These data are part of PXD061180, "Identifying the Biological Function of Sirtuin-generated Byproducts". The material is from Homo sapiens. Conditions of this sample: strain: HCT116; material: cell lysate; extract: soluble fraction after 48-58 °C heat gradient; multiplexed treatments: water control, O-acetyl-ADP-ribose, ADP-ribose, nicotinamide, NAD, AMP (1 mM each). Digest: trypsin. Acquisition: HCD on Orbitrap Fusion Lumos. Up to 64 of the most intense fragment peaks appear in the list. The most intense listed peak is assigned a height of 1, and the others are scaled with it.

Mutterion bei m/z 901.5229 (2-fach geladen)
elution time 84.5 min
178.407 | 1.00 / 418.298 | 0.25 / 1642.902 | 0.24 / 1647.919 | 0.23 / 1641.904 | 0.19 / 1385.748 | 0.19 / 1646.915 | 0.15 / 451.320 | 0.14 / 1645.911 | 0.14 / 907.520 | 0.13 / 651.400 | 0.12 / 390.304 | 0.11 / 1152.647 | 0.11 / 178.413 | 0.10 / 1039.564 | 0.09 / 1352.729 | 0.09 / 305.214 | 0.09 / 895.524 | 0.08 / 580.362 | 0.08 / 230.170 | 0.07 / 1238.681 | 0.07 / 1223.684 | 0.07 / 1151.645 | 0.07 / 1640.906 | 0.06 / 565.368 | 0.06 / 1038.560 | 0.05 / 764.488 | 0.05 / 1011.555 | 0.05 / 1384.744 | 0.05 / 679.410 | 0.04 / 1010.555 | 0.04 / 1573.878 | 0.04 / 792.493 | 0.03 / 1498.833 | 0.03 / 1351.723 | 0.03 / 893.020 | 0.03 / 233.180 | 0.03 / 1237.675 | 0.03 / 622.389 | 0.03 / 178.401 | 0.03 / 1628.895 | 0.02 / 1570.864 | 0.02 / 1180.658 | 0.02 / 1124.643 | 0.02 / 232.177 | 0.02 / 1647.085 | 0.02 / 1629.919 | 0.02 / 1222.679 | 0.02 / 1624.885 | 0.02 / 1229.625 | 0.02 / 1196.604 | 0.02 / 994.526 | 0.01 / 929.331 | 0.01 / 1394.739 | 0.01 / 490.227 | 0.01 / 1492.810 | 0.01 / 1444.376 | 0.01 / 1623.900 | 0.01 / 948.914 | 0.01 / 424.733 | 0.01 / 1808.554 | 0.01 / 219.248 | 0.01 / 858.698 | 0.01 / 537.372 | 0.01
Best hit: (+304.21)-IFGGLDMLAEK(+304.21) (0.99)
Formula: C70[13C]14H138N14[15N]4O22S | Precursor mass error: +0.4 ppm | Backbone bonds with an ion: 10 of 10 | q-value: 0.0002 | Protein: Acidic leucine-rich nuclear phosphoprotein 32 family member B (ANP32B, Q92688) | Organism: Homo sapiens
Peak identities: {"305.21": "cleaved tag", "390.30": "a1", "418.30": "b1", "451.32": "y1", "537.37": "a2", "565.37": "b2", "580.36": "y2", "622.39": "b3", "651.40": "y3", "679.41": "b4", "764.49": "y4", "792.49": "b5", "895.52": "y5", "907.52": "b6", "1010.56": "y6", "1011.56": "y6 isotope", "1038.56": "b7", "1151.65": "b8", "1180.66": "y8", "1222.68": "b9", "1237.68": "y9", "1351.72": "b10", "1384.74": "y10"}